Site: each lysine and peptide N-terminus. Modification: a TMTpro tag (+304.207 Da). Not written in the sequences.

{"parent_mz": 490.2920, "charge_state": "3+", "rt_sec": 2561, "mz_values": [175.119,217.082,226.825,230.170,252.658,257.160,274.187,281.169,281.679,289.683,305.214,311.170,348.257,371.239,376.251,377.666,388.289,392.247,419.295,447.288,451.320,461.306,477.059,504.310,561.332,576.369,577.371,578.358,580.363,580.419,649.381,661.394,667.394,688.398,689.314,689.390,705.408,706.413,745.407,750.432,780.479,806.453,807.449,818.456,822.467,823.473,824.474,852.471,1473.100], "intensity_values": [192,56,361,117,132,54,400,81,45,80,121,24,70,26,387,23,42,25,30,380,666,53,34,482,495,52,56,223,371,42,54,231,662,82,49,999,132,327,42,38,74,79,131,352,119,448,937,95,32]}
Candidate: AAGGQLSEK, 0.99
Modified residues: only the fixed ones
Formula: C51[13C]14H111N13[15N]4O20
Monoisotopic mass: 1467.8542 Da
Mass error: -0.0 ppm
Backbone bonds with an ion: 8 of 8
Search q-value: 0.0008
Order not fixed by the main ion series: none
Interpreted peaks: 217.082 [int SE], 281.679 [y2-H2O(2+)], 305.214 [cleaved tag], 348.257 [a1], 376.251 [b1], 419.295 [a2], 447.288 [b2], 451.320 [y1], 504.310 [b3], 561.332 [b4], 580.363 [y2], 649.381 [y3-H2O], 661.394 [a5], 667.394 [y3], 689.390 [b5], 780.479 [y4]

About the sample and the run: Enzymatic digestion was performed using trypsin. MS used: Orbitrap Fusion Lumos.